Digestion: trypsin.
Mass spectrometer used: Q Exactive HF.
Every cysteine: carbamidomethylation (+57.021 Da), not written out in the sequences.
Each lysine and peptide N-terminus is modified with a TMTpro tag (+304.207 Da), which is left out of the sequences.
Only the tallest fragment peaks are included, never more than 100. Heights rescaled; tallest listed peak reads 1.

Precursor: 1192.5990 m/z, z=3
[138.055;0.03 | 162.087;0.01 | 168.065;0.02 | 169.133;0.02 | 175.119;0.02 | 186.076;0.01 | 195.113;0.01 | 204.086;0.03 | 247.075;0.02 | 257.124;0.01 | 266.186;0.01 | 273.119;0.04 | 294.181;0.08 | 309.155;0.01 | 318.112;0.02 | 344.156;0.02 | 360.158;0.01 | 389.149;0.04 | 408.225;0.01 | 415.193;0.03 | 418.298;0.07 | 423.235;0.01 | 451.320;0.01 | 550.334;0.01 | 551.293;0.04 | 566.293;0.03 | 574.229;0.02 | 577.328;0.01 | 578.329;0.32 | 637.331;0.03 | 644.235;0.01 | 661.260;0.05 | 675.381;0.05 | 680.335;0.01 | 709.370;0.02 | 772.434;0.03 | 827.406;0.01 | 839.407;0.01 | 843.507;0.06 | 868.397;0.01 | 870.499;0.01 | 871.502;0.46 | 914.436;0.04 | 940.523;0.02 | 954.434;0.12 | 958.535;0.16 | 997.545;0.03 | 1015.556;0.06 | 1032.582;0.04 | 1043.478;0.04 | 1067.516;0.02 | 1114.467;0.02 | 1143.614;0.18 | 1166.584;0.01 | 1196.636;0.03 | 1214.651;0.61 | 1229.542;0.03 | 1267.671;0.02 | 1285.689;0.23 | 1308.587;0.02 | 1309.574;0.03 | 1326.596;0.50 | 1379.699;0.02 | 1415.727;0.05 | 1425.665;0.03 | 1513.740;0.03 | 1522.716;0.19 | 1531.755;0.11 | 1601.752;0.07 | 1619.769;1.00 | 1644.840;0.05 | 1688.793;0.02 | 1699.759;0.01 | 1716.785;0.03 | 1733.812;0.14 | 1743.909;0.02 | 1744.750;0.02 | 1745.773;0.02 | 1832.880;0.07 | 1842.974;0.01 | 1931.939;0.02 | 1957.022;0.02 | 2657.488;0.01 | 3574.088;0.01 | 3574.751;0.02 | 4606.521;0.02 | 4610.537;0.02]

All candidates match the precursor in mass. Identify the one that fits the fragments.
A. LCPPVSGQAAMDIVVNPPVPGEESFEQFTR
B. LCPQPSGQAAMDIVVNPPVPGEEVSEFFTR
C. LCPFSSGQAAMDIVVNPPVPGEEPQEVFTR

The peptide is LCPPVSGQAAMDIVVNPPVPGEESFEQFTR (A). Matched b and y ions by option: 30 for A, 5 for B and 5 for C.

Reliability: confident, 99%
Peak labels: 175.119 y1+; 423.235 y3+; 551.293 y4+; 680.335 y5+; 827.406 y6+; 914.436 y7+; 1043.478 y8+; 1229.542 y10+; 1326.596 y11+; 1425.665 y12+; 1522.716 y13+; 1619.769 y14+; 1733.812 y15+; 1832.880 y16+; 1931.939 y17+; 418.298 b1+; 578.329 b2+; 675.381 b3+; 772.434 b4+; 871.502 b5+; 958.535 b6+; 1015.556 b7+; 1143.614 b8+; 1214.651 b9+; 1285.689 b10+; 1531.755 b12+; 1644.840 b13+; 1743.909 b14+; 1842.974 b15+; 1957.022 b16+; 1308.587 y11-H2O+; 1309.574 y11-NH3+; 1601.752 y14-H2O+; 1716.785 y15-NH3+; 940.523 b6-H2O+; 997.545 b7-H2O+; 1196.636 b9-H2O+; 1267.671 b10-H2O+; 1513.740 b12-H2O+; 550.334 a2+; 843.507 a5+; 195.113 int. PP; 247.075 int. MD; 257.124 int. GQA; 273.119 int. SGQ; 294.181 int. PPV; 309.155 int. NPP; 318.112 int. AMD; 344.156 int. SGQA; 360.158 int. MDI; 389.149 int. AAMD; 408.225 int. VNPP; 566.293 int. PPVSGQ